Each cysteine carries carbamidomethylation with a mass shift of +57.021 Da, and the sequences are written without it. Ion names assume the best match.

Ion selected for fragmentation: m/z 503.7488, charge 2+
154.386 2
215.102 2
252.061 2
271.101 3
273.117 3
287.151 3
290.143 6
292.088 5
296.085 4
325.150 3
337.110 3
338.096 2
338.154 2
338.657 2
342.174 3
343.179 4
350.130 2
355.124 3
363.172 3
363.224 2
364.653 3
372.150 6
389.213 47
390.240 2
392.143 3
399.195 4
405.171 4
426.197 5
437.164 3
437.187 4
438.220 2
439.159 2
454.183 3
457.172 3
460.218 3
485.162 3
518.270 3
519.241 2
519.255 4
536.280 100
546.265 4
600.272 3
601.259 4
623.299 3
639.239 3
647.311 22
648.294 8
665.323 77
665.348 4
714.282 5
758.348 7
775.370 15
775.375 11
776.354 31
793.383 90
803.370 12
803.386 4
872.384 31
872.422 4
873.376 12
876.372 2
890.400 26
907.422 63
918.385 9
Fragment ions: y2 = 290.143, y3 = 389.213, y4 = 536.280, y5 = 665.323, y6 = 793.383, y7 = 907.422, b3 = 342.174, y2-NH3 = 273.117, y4-H2O = 518.270, y4-NH3 = 519.255, y5-H2O = 647.311, y5-NH3 = 648.294, y6-H2O = 775.375, y6-NH3 = 776.354, y7-NH3 = 890.400, b3-NH3 = 325.150, b5-H2O = 600.272, b5-NH3 = 601.259, int VD = 215.102, int NQE = 372.150
Top candidate: VNQEFVDR
Confidence: 0.99
Formula: C43H67N13O15 | Calculated monoisotopic mass: 1005.4880 Da | Matched intensity: 71% | Backbone bonds with an ion: 6 of 7 | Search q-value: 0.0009 | Precursor neutral mass: 1005.483 Da

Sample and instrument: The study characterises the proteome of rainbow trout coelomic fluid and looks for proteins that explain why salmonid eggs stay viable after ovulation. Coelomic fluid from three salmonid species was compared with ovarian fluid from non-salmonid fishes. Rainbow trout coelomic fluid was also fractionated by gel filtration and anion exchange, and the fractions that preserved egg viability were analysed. Proteins were subjected to digestion with trypsin. Mass spectrometer: timsTOF Pro.